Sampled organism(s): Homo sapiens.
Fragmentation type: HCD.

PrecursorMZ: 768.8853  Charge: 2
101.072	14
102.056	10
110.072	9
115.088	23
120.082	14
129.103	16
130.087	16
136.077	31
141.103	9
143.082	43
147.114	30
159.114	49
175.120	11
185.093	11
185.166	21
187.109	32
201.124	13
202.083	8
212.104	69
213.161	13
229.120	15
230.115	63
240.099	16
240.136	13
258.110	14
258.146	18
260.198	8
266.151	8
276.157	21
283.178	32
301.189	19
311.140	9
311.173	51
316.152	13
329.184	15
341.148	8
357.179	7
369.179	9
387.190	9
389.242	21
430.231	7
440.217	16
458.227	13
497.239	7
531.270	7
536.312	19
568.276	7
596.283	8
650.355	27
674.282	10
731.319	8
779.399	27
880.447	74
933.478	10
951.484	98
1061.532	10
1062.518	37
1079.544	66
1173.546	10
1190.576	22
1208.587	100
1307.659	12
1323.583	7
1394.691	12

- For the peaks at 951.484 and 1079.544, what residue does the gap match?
  For a gap of 128.060, the match is glutamine (Q), with residue mass 128.059.

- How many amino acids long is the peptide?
  The peptide has 14 residues.

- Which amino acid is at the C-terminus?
  The residue is lysine (K).

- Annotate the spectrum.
  147.11 y1 +K
276.16 y2 +E
389.24 y3 +L
536.31 y4 +F
650.36 y5 +N
779.40 y6 +Q[Deamidated]
880.45 y7 +T
951.48 y8 +A
1079.54 y9 +Q
1208.59 y10 +E
1307.66 y11 +V
1394.69 y12 +S
143.08 b2 +AA
230.12 b3 +S
329.18 b4 +V
458.23 b5 +E
129.10 y1-H2O
130.09 y1-NH3
258.15 y2-H2O
933.48 y8-H2O
1061.53 y9-H2O
1062.52 y9-NH3
531.27 y9-H2O++
1190.58 y10-H2O
596.28 y10-NH3++
212.10 b3-H2O
311.17 b4-H2O
440.22 b5-H2O
568.28 b6-H2O
115.09 a2
301.19 a4
430.23 a5
159.11 int(SV-CO)
187.11 int(SV)
201.12 int(VE-CO)
229.12 int(VE)
240.10 int(EQ-H2O)
258.11 int(EQ)
316.15 int(SVE)
357.18 int(VEQ)
387.19 int(ASVE)
101.07 immonium Q
102.06 immonium E
120.08 immonium F

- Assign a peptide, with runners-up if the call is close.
  AASVEQATQ[Deamidated]NFLEK
P(correct): 0.95
Runners-up: nothing close

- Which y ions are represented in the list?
  y1, y2, y3, y4, y5, y6, y7, y8, y9, y10, y11 and y12.

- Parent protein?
  Catenin alpha-2 (CTNNA2, P26232), residues 61 to 74.